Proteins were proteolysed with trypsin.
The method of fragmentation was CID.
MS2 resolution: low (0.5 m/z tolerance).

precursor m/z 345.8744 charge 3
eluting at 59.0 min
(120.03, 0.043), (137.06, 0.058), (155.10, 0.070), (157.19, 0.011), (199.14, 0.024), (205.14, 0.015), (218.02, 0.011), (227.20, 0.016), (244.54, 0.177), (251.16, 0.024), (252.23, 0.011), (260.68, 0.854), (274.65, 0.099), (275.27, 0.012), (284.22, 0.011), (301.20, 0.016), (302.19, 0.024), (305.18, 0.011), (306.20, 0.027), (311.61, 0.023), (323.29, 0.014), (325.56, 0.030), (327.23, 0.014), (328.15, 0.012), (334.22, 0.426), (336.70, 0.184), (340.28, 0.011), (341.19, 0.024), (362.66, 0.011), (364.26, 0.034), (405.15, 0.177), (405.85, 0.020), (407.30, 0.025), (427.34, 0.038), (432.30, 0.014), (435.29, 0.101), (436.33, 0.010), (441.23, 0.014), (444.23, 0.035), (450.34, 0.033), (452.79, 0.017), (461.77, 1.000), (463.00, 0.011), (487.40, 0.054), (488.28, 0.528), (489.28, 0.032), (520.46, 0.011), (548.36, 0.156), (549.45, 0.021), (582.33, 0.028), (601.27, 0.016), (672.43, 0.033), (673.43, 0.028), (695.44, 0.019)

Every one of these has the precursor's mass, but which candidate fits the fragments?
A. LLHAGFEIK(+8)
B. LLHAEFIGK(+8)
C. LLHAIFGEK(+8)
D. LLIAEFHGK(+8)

LLHAIFGEK(+8), choice C.

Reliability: 0.99
Peak labels: y8++ (461.77) | y4 (488.28) | y6++ (336.70) | y4++ (244.54) | y7++ (405.15) | b5 (548.36) | b4 (435.29) | b5++ (274.65) | y1 (155.10) | imm F (120.03) | b3 (364.26) | y6 (672.43) | y4 13C (489.28) | y3 (341.19) | a2 (199.14) | b5 13C (549.45) | b4 13C (436.33)